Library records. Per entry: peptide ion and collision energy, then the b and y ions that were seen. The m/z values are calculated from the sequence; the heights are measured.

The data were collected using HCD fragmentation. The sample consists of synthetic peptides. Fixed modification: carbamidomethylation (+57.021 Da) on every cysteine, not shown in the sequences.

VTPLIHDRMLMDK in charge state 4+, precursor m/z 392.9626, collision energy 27
147.113	180	y1
201.123	200	b2
262.140	110	y2
386.863	30	y9^3
393.180	50	y3
397.207	50	y6^2
424.558	60	y10^3
454.720	60	y7^2
456.909	999	y11^3
490.592	90	y12^3
506.264	10	y4
523.250	490	y8^2
532.289	30	b9^2
579.792	779	y9^2
636.334	629	y10^2
684.860	110	y11^2
793.406	40	y6
908.433	60	y7
1045.492	50	y8

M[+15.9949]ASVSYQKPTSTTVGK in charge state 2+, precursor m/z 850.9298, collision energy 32
147.113	140	y1
204.134	450	y2
219.080	639	b2
303.203	250	y3
306.112	230	b3
404.250	200	y4
492.212	90	b5
505.298	100	y5
648.843	120	y12^2
698.378	130	y13^2
741.894	210	y14^2
790.430	999	y8
918.525	460	y9
1046.584	160	y10
1209.647	220	y11
1296.679	649	y12
1395.748	150	y13
1482.780	80	y14

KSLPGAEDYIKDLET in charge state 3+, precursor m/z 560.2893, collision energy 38
120.066	999	y1
216.134	70	b2
249.108	20	y2
329.218	230	b3
483.293	140	b5
554.330	150	b6
605.314	120	y5
659.338	100	b12^2
683.372	60	b7
715.880	20	b13^2
780.401	30	b14^2
798.399	220	b8
881.461	10	y7
961.463	90	b9
1074.547	80	b10

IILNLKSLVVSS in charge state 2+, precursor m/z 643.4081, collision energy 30
106.050	160	y1
193.082	999	y2
227.175	779	b2
292.150	140	y3
340.259	140	b3
454.302	240	b4
497.837	30	b9^2
547.371	40	b10^2
567.386	170	b5
590.887	40	b11^2
695.481	50	b6
719.430	100	y7
782.513	90	b7
832.514	50	y8
895.598	220	b8
946.557	170	y9
994.666	589	b9
1059.641	390	y10
1093.734	180	b10

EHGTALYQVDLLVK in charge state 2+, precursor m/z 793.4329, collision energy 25
147.113	180	y1
246.181	260	y2
267.109	969	b2
324.130	200	b3
359.265	120	y3
425.178	180	b4
472.349	250	y4
496.215	190	b5
500.248	30	b9^2
557.762	90	b10^2
587.376	130	y5
609.299	270	b6
614.304	150	b11^2
670.846	70	b12^2
686.445	140	y6
720.380	40	b13^2
728.912	380	y13^2
772.362	140	b7
814.503	270	y7
900.421	60	b8
977.567	619	y8
999.489	40	b9
1090.651	440	y9
1114.516	140	b10
1161.688	360	y10
1227.600	90	b11
1262.735	180	y11
1319.757	999	y12
1340.684	150	b12
1439.753	80	b13

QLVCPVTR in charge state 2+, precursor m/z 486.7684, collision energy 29
175.119	110	y1
236.648	20	y4^2
242.150	140	b2
276.167	90	y2
316.663	250	y5^2
341.218	90	b3
366.197	50	y6^2
375.235	50	y3
472.288	999	y4
632.318	739	y5
731.387	789	y6
844.471	60	y7

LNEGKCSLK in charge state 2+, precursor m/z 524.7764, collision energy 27
147.113	320	y1
228.134	519	b2
260.197	80	y2
347.229	90	y3
357.177	170	b3
411.213	190	y7^2
468.234	999	y8^2
507.260	360	y4
542.293	60	b5
635.354	110	y5
692.376	539	y6
789.356	100	b7
821.419	799	y7
902.440	230	b8
935.461	280	y8

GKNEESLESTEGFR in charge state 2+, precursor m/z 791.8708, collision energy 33
175.119	190	y1
186.124	629	b2
300.167	220	b3
322.187	30	y2
379.209	350	y3
413.190	10	y7^2
429.209	150	b4
508.251	100	y4
558.252	110	b5
609.299	170	y5
645.284	60	b6
696.331	619	y6
758.368	50	b7
763.360	100	y13^2
825.374	629	y7
887.411	60	b8
938.458	410	y8
974.443	20	b9
1025.490	999	y9
1154.532	669	y10
1204.533	20	b11
1283.575	460	y11
1397.618	629	y12
1408.623	10	b13